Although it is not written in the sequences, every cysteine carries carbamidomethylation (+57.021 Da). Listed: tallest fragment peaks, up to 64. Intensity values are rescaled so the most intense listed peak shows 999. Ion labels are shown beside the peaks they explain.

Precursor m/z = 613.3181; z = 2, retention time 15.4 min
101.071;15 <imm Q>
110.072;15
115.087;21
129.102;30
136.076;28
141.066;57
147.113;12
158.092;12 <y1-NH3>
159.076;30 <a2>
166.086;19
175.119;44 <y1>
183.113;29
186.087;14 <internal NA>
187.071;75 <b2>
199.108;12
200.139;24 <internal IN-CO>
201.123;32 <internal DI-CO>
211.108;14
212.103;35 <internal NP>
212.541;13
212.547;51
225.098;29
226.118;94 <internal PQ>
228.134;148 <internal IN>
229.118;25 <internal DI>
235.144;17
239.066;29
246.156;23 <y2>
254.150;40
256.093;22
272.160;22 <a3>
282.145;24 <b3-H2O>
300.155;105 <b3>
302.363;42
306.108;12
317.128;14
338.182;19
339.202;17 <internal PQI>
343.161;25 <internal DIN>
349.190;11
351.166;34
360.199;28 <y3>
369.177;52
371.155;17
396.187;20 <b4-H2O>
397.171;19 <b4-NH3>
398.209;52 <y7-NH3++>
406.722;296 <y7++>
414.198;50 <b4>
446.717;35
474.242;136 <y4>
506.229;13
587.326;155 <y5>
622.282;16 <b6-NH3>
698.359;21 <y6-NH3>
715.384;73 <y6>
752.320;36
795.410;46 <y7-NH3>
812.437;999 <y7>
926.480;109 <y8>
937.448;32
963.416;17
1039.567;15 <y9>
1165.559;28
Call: ADINPQINNAR - toss-up; else ADLNPQINNAR - toss-up
Mass alone cannot separate the I and L versions.
Measured neutral mass: 1224.622 Da

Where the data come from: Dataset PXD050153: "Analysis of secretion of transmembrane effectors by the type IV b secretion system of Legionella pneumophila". The sample under study is from Legionella pneumophila. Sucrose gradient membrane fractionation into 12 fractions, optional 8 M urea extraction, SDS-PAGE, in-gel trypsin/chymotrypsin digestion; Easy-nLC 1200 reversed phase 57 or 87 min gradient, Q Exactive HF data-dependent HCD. enzyme=trypsin. Fragmentation | HCD.